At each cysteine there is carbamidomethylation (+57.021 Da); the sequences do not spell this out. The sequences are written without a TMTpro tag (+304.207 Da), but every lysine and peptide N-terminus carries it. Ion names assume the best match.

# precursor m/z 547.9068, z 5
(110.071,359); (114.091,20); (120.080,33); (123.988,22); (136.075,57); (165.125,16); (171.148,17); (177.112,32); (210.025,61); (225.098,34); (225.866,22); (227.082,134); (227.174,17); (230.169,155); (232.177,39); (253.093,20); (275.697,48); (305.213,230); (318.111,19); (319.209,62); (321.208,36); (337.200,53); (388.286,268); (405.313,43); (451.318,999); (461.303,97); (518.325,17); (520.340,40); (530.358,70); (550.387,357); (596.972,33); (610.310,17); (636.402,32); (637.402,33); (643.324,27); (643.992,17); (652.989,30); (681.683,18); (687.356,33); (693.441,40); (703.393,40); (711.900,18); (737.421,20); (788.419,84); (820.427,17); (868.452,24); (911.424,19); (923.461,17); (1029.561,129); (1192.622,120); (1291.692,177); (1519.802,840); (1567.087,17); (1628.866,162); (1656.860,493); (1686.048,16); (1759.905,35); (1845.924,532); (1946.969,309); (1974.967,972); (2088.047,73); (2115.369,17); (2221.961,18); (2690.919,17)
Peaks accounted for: 451.32 y1 +K, 550.39 y2 +V, 275.70 y2 2+, 337.20 b3 2+ +RPD, 788.42 b4 +D, 1029.56 b6 +LQ, 1192.62 b7 +Y, 1291.69 b8 +V, 1519.80 b10 +LD, 1656.86 b11 +H, 820.43 b11-NH3 2+, 1628.87 a11, 225.10 int DH-CO, 253.09 int DH, 318.11 int MGE, 110.07 H immonium, 136.08 Y immonium, 305.21 tag ion
Shortlist:
1. RPDDLQYVLDHMGELVVK: high
Elemental formula: C110[13C]14H201N27[15N]4O35S | Calculated mass: 2734.4973 Da | Mass error: +0.1 ppm | Matched intensity: 54% | Bond coverage: 9 of 17 | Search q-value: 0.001 | Observed mass: 2734.498 Da | Order not fixed by the main ion series: R1-D3, L5-Q6, L9-D10, M12-V16

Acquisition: Cleaved with trypsin. Acquisition was done on Orbitrap Exploris 480. Where isotope peaks gave a fragment's charge, it was converted to its singly charged m/z.